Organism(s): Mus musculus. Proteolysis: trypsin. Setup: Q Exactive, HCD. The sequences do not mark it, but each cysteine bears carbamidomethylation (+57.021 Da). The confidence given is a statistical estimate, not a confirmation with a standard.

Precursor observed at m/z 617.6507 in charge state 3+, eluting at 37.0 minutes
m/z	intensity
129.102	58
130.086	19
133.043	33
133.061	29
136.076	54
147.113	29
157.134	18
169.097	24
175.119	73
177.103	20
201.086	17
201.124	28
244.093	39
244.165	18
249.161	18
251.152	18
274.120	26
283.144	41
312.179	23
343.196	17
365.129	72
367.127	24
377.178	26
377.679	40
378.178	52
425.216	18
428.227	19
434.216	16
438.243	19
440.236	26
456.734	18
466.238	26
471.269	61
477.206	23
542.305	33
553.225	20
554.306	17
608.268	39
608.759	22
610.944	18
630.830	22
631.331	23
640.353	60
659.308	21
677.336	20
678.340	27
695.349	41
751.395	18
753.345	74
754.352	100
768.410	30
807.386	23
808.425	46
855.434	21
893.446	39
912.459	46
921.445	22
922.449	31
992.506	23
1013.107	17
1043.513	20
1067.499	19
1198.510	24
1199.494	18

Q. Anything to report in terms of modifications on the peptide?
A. None.

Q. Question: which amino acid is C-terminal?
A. Residue: arginine (R).

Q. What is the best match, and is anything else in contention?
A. AGSHIQTLMGSQSLQHR (99%)

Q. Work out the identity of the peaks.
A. 175.119 = y1, 640.353 = y5, 912.459 = y8, 808.425 = b8, 695.349 = b7, 922.449 = b9-NH3, 768.410 = y6, 466.238 = b5, 440.236 = y3, 312.179 = y2, 921.445 = b9-H2O, 855.434 = y7, 1043.513 = y9, 677.336 = b7-H2O, 438.243 = a5, 428.227 = y7++, 751.395 = y6-NH3, 456.734 = y8++, 343.196 = int. IQT